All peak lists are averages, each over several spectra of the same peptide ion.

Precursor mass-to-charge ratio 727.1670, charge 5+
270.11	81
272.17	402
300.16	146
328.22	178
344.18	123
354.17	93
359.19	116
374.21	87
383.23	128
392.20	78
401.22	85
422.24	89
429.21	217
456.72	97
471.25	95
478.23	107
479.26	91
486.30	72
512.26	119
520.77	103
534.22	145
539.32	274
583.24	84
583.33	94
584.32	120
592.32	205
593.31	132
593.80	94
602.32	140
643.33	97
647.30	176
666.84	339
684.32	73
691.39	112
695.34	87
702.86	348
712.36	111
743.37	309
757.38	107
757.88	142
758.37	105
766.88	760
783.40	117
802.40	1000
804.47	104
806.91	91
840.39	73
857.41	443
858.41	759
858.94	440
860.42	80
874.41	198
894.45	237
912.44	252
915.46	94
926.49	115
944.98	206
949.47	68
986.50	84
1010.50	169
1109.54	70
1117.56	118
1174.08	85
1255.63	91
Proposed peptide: TKEPGAQAEPLYLDVMTALAEAFNNGERETLPR (prob. 0.99)
Elemental formula: C158H251N43O53S; Calculated mass: 3630.7988 Da; Matched intensity: 53%; Cleavages seen: 19 of 32; Protein match: Probable pyruvate-flavodoxin oxidoreductase (ydbK, P52647); Residues: 326-358
Interpreted peaks: 272.17 -> y2, 486.30 -> y4, 479.26 -> y8++, 593.31 -> y10++, 666.84 -> y11++, 766.88 -> y13++, 802.40 -> y14++, 858.94 -> y15++, 894.45 -> y16++, 944.98 -> y17++, 1010.50 -> y18++, 1117.56 -> y20++, 1174.08 -> y21++, 1255.63 -> y22++, 359.19 -> b3, 712.36 -> b7, 783.40 -> b8, 912.44 -> b9, 456.72 -> b9++, 643.33 -> b12++, 757.38 -> b14++, 806.91 -> b15++, 757.88 -> y13-H2O++, 758.37 -> y13-NH3++, 695.34 -> b7-NH3, 949.47 -> b18-H2O++, 344.18 -> internal ETL, 354.17 -> internal PGAQ, 374.21 -> internal PLY, 602.32 -> internal PLYLD, 593.80 -> y10++ isotope

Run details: Sample from Escherichia coli. Precursors were fragmented using HCD.